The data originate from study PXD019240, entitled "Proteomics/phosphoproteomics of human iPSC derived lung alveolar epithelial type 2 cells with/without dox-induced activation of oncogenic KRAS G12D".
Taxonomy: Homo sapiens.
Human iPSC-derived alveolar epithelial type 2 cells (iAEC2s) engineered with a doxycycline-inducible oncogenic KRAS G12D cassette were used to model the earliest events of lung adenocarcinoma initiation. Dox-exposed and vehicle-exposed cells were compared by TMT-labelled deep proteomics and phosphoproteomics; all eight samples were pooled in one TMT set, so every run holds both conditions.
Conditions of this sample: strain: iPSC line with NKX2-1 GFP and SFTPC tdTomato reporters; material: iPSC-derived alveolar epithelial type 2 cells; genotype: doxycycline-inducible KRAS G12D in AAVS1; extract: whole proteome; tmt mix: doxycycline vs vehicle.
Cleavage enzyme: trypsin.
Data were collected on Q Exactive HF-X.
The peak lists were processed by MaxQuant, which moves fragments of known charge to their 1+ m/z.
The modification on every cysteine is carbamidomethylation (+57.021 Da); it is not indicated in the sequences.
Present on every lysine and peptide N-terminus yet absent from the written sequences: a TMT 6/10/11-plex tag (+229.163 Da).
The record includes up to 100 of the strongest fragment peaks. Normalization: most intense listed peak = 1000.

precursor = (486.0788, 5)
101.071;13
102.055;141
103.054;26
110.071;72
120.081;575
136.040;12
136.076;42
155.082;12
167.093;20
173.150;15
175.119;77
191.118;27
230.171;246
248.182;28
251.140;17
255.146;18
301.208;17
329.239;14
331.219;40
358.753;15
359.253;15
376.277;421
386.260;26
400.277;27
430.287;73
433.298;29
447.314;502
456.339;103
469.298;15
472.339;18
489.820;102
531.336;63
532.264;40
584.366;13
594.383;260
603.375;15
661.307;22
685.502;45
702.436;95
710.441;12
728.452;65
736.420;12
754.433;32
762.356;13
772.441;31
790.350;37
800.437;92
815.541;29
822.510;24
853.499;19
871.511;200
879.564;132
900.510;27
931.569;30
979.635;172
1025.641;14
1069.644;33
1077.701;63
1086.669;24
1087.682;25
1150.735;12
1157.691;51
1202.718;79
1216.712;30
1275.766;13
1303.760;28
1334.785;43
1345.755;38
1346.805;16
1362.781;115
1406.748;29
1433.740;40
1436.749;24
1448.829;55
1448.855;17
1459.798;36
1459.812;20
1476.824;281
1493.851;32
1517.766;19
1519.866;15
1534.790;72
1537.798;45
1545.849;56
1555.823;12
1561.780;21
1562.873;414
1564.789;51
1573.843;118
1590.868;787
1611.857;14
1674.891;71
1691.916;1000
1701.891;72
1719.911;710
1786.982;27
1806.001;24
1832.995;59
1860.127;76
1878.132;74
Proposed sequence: VKEDRFENNELFAK
P(correct): 0.99
Other candidates: nothing close
Mods: only the fixed ones
Precursor error: +0.1 ppm
Intensity explained: 67%
Bond coverage: 10 of 13
Order not fixed by the main ion series: K2-E3, D4-R5, F6-E7
Fragment matches: 376.277: y1 +K | 447.314: y2 +A | 594.383: y3 +F | 329.239: b1 +V | 815.541: b3 +KE | 1086.669: b5 +DR | 1362.781: b7 +FE | 1476.824: b8 +N | 1590.868: b9 +N | 1719.911: b10 +E | 1832.995: b11 +L | 359.253: y1-17 | 430.287: y2-17 | 1069.644: b5-17 | 1216.712: b6-17 | 1345.755: b7-17 | 1459.798: b8-17 | 1573.843: b9-17 | 1701.891: b10-18 | 1334.785: a7 | 1448.829: a8 | 1562.873: a9 | 1691.916: a10 | 102.055: imm(E) | 120.081: imm(F) | 230.171: whole tag | 1087.682: b5 isotope